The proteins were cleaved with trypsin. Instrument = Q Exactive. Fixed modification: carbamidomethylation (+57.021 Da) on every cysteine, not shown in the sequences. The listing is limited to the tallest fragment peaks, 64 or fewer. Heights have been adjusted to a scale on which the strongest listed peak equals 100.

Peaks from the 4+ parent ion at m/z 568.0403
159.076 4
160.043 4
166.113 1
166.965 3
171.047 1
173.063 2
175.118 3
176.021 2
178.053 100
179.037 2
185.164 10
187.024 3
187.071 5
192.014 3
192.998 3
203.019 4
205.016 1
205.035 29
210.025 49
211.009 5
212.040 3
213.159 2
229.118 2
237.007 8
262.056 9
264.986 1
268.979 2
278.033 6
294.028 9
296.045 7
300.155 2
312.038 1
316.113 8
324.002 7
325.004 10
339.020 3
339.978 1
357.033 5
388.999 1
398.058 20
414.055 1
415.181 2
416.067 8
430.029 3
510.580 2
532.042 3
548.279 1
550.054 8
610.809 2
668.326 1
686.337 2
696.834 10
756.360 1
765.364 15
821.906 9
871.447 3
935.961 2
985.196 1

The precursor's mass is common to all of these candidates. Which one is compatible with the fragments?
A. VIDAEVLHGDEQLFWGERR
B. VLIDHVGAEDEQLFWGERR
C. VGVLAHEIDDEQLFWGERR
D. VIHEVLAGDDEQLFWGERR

A: VIDAEVLHGDEQLFWGERR.

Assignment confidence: 99%
Explained peaks: 175.118 is y1, 166.113 is y2^2, 610.809 is y9^2, 668.326 is y10^2, 696.834 is y11^2, 765.364 is y12^2, 510.580 is y12^3, 821.906 is y13^2, 548.279 is y13^3, 871.447 is y14^2, 935.961 is y15^2, 686.337 is y17^3, 213.159 is b2, 756.360 is y12-H2O^2, 185.164 is a2